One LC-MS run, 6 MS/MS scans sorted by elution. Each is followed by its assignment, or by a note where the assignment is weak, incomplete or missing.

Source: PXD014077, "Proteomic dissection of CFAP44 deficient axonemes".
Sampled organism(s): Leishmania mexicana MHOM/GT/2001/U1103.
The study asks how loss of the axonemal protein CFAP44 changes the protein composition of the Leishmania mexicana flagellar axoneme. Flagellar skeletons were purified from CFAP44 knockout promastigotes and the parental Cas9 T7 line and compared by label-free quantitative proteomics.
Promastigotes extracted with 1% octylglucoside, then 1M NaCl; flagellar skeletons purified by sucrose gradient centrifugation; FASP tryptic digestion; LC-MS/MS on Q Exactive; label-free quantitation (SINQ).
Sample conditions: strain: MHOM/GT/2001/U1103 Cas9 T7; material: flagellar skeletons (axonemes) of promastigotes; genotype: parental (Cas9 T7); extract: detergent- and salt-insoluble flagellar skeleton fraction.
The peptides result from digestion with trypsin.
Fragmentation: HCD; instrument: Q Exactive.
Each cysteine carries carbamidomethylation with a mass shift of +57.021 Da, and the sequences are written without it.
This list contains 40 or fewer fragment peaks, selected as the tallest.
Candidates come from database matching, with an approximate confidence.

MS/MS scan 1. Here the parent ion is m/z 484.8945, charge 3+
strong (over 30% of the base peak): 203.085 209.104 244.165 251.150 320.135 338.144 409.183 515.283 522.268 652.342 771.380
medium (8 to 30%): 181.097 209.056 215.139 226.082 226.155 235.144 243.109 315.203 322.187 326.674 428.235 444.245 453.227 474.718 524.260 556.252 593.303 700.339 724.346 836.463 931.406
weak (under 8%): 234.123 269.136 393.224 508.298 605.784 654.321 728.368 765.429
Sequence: NGAVYCAGVDRDR 0.90
Theoretical neutral mass: 1451.6576 Da
Intensity explained: 16%
Backbone bonds with an ion: 3 of 12
Protein: Uncharacterized protein (LMXM_24_1990, E9AX45)
Position in protein: 153-165
Stretches of unproven order: N1-A3, C6-R13
Annotated peaks: 226.082 -> b3-NH3; 243.109 -> b3; 428.235 -> y3-H2O; 474.718 -> y8 2+; 556.252 -> y9 2+; 605.784 -> y10 2+; 700.339 -> y6-NH3; 771.380 -> y7-NH3; 931.406 -> y8-NH3

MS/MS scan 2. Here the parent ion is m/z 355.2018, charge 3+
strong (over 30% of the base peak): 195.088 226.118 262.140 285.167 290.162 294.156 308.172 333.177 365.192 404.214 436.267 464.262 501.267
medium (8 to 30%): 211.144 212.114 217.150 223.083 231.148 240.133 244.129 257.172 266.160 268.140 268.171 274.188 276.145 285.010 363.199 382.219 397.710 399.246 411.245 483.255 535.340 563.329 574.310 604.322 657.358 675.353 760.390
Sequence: unassigned

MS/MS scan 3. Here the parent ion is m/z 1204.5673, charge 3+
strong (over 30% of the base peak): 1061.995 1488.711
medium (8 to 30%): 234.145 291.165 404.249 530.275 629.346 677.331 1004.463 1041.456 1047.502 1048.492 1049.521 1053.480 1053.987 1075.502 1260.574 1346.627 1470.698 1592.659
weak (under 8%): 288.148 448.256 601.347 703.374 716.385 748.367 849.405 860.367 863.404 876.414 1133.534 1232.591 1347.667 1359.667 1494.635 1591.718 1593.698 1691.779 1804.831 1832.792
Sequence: unassigned

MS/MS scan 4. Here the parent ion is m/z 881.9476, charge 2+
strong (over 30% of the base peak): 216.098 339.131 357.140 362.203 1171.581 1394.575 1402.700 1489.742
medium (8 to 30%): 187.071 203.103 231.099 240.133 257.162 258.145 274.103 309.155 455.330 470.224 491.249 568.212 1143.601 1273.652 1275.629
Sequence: GESTIIDRDALTESQK 0.90
Theoretical neutral mass: 1761.8745 Da
Intensity explained: 64%
Backbone bonds with an ion: 6 of 15
Protein: MICOS complex subunit MIC10 (LMXM_21_0735, E9AV41)
Position in protein: 2-17
Stretches of unproven order: G1-E2, T4-I5, I6-L11, S14-K16
Annotated peaks: 187.071 -> b2; 203.103 -> int(TE-CO); 216.098 -> int(SQ); 231.099 -> int(TE); 257.162 -> y2-H2O; 258.145 -> y2-NH3; 274.103 -> b3; 357.140 -> b4-H2O; 362.203 -> y3; 470.224 -> b5-H2O; 491.249 -> y4; 1143.601 -> a11; 1171.581 -> b11; 1275.629 -> y11

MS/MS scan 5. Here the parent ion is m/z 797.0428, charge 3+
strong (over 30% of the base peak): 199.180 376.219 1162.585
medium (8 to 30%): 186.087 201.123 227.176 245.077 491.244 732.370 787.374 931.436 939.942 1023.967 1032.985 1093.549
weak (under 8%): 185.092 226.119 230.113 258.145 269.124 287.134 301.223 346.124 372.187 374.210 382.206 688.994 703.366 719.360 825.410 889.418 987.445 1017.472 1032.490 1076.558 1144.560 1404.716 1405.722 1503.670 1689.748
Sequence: no confident match

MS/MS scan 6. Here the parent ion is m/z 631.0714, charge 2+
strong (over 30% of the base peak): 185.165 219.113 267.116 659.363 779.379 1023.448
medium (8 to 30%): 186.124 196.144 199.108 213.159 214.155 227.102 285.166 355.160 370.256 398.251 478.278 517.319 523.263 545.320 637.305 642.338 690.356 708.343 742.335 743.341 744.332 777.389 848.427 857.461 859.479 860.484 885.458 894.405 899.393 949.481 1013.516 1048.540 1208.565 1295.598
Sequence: unassigned